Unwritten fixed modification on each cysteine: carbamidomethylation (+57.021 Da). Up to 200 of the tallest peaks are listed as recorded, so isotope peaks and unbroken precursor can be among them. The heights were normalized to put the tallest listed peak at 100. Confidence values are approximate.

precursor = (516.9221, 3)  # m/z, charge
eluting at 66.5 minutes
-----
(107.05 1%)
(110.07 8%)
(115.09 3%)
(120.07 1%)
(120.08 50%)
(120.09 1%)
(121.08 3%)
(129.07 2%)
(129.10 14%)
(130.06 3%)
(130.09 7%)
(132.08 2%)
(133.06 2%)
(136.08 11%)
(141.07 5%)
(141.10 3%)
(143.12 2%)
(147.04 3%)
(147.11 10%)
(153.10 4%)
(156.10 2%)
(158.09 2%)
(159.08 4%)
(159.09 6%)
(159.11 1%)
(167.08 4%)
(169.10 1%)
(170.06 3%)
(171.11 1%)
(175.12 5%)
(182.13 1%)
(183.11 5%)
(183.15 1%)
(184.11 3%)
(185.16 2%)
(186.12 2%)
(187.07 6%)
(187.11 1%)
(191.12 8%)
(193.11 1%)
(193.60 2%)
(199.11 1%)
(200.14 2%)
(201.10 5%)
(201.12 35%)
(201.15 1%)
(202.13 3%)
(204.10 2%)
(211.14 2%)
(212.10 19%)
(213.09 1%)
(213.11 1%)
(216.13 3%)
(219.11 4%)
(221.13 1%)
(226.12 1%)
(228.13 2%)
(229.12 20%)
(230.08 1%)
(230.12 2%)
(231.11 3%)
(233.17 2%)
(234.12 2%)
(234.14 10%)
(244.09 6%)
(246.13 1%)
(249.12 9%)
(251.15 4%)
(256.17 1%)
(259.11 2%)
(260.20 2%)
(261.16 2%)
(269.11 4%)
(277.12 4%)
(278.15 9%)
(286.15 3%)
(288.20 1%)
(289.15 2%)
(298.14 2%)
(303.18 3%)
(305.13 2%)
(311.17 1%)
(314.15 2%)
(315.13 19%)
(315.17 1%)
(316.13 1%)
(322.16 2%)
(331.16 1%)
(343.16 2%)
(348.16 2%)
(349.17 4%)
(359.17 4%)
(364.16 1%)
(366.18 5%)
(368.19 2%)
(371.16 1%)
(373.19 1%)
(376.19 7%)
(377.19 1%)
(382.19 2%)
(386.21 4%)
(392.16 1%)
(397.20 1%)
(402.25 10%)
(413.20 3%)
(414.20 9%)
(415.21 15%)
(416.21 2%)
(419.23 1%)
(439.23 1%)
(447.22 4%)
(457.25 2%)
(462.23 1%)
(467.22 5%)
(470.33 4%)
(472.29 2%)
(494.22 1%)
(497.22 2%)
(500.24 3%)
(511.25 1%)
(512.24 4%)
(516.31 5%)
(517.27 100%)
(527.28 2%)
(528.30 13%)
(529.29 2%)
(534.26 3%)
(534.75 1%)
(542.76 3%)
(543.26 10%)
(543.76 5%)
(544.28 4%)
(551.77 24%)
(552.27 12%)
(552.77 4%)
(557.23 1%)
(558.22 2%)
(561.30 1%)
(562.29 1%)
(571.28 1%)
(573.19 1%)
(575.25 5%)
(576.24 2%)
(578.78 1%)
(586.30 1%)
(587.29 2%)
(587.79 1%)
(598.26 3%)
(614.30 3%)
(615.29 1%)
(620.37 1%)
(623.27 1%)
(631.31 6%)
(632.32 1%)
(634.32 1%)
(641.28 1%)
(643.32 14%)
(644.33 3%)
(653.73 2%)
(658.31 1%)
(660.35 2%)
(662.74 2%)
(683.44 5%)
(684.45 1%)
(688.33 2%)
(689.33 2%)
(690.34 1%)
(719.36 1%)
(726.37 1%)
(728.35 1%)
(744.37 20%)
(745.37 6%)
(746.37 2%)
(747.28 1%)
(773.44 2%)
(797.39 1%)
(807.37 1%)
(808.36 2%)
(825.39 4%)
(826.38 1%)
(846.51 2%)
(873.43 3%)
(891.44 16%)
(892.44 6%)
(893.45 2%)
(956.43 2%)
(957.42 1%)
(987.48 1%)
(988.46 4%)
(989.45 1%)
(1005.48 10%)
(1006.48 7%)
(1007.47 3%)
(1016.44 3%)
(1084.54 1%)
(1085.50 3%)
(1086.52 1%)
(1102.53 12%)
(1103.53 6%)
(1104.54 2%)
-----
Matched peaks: H immonium = 110.07, F immonium = 120.08, F immonium 13C = 121.08, y1-H2O = 129.10, y1-NH3 = 130.09, internal AP-CO = 141.10, y1 = 147.11, internal AP = 169.10, internal PN-CO = 184.11, internal FA-CO = 191.12, a2 = 201.12, a2 13C = 202.13, internal PN = 212.10, internal PN 13C = 213.11, internal FA = 219.11, internal FT-CO = 221.13, b2 = 229.12, b2 13C = 230.12, internal FT-H2O = 231.11, internal FT = 249.12, internal IH = 251.15, internal EF-H2O = 259.11, internal HM = 269.11, internal EF = 277.12, y2 = 278.15, internal EFA = 348.16, internal PNF = 359.17, internal DIH = 366.18, b3 = 376.19, b3 13C = 377.19, internal IHM = 382.19, y3-H2O = 397.20, y3 = 415.21, y3 13C = 416.21, a4 = 419.23, b4 = 447.22, internal TDIH = 467.22, internal DIHM = 497.22, precursor-NH3+++ = 511.25, y4 = 528.30, y9-H2O++ = 542.76, y9-NH3++ = 543.26, y9-NH3++ 13C = 543.76, b5 = 544.28, y9++ = 551.77, y9++ 13C = 552.27, y9++ 13C2 = 552.77, internal PNFTD = 575.25, y10-NH3++ = 578.78, y10++ = 587.29, y10++ 13C = 587.79, y5 = 643.32, y5 13C = 644.33, b6 = 658.31, internal PNFTDI = 688.33, y6 = 744.37, y7-H2O = 873.43, y7 = 891.44, y7 13C = 892.44, y7 13C2 = 893.45, y8-H2O = 987.48, y8-NH3 = 988.46, y8 = 1005.48, y8 13C = 1006.48, y9-NH3 = 1085.50, y9 = 1102.53, y9 13C = 1103.53, y9 13C2 = 1104.54
Suggested sequence: VEFAPNFTDIHMK [0.99]
Molecular formula: C71H105N17O20S | Theoretical neutral mass: 1547.7442 Da | Source protein: Exo-poly-alpha-D-galacturonosidase (PBR_0309, D8E084) | Organism: Segatella baroniae | Precursor neutral mass: 1547.744 Da | Order taken from the database: V1-E2

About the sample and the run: This sample is of Segatella baroniae B14 origin. Recorded for this sample: strain: B14; material: cells; medium: M2-B. Proteins were digested with trypsin. Instrument: Q Exactive HF, HCD.